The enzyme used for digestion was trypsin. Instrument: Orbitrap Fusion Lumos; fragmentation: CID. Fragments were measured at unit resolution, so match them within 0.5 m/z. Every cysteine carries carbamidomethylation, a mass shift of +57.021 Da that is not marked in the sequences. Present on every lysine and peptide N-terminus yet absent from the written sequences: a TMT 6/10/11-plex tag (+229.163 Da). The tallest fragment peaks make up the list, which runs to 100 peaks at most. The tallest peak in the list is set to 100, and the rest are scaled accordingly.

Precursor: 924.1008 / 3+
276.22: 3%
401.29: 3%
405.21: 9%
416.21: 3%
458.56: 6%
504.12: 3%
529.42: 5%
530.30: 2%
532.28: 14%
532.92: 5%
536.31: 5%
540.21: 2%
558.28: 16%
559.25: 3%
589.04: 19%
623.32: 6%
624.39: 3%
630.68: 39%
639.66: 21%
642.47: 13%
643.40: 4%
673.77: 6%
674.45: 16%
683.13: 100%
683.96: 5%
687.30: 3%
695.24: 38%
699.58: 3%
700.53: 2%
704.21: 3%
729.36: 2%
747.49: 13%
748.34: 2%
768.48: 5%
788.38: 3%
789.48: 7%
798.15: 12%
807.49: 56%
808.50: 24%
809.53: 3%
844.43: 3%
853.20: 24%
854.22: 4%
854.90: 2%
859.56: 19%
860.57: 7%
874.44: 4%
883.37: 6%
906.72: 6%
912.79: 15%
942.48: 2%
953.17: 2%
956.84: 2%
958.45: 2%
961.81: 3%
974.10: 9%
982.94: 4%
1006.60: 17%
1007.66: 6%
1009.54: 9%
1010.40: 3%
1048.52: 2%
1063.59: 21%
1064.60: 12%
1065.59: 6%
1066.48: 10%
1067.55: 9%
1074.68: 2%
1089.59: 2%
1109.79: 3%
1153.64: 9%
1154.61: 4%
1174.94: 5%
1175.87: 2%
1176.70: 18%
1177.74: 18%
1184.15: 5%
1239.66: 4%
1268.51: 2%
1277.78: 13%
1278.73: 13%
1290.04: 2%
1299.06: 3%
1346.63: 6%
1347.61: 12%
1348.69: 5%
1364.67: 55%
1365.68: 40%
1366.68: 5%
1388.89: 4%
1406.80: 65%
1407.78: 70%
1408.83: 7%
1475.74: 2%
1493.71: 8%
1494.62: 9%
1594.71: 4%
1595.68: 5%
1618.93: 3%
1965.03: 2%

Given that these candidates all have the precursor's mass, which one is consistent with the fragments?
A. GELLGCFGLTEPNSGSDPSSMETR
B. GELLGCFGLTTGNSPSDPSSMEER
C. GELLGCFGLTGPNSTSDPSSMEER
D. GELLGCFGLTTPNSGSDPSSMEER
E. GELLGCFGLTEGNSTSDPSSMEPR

(A)
Counting the matched b and y ions gives 28 for A, 18 for B, 18 for C, 19 for D and 23 for E.

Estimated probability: 99%
Annotated peaks: 276.22 is y2, 405.21 is y3, 536.31 is y4, 623.32 is y5, 807.49 is y7, 1009.54 is y9, 1066.48 is y10, 1153.64 is y11, 1364.67 is y13, 683.13 is y13++, 1493.71 is y14, 747.49 is y14++, 1594.71 is y15, 798.15 is y15++, 416.21 is b2, 529.42 is b3, 642.47 is b4, 699.58 is b5, 859.56 is b6, 1006.60 is b7, 1063.59 is b8, 1176.70 is b9, 589.04 is b9++, 1277.78 is b10, 639.66 is b10++, 1406.80 is b11, 853.20 is b14++, 1074.68 is b19++, 1048.52 is y10-H2O, 1346.63 is y13-H2O, 1347.61 is y13-NH3, 530.30 is b3 M+1, 643.40 is b4 M+1, 808.50 is y7 M+1, 860.57 is b6 M+1, 1007.66 is b7 M+1, 1010.40 is y9 M+1, 1064.60 is b8 M+1, 1154.61 is y11 M+1, 1348.69 is y13-NH3 M+1, 1365.68 is y13 M+1, 1407.78 is b11 M+1, 1494.62 is y14 M+1